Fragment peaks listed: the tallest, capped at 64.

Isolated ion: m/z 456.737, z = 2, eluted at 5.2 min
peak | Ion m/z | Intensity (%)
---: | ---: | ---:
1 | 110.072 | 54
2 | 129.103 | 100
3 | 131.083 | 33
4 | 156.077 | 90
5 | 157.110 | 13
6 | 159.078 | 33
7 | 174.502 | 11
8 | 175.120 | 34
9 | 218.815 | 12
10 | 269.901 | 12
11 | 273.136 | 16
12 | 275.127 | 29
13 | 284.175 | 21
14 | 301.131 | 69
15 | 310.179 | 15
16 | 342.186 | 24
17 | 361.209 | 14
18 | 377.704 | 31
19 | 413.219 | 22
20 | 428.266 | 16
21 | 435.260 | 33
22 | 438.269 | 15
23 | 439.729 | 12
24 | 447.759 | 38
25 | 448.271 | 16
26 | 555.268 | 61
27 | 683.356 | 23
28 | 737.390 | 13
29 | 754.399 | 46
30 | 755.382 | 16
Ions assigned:
  175.120 y1
  555.268 y4
  683.356 y5
  342.186 y5++
  754.399 y6
  377.704 y6++
  413.219 y7++
  159.078 b2
  157.110 y1-H2O
  131.083 a2
  110.072 imm H
What it could be:
1. SAAKNHER - 99%
Elemental formula: C36H61N15O13
Monoisotopic mass: 911.4573 Da
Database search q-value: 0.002
Source protein: Bifunctional purine biosynthesis protein PurH (purH, A0A8S0VWK8)
Organism: Acididesulfobacillus acetoxydans
Observed mass: 911.459 Da

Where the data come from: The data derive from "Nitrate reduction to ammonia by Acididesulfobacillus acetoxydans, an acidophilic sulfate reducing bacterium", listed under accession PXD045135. Sample species: Acididesulfobacillus acetoxydans. Experimental condition: strain: DSM 29876; material: cells; medium: anoxic basal medium with glycerol and yeast extract; time: mid-exponential phase; treatment: nitrate as electron acceptor (20 mM nitrate). Enzyme used for proteolysis: trypsin. These are HCD spectra acquired on Orbitrap Exploris 480.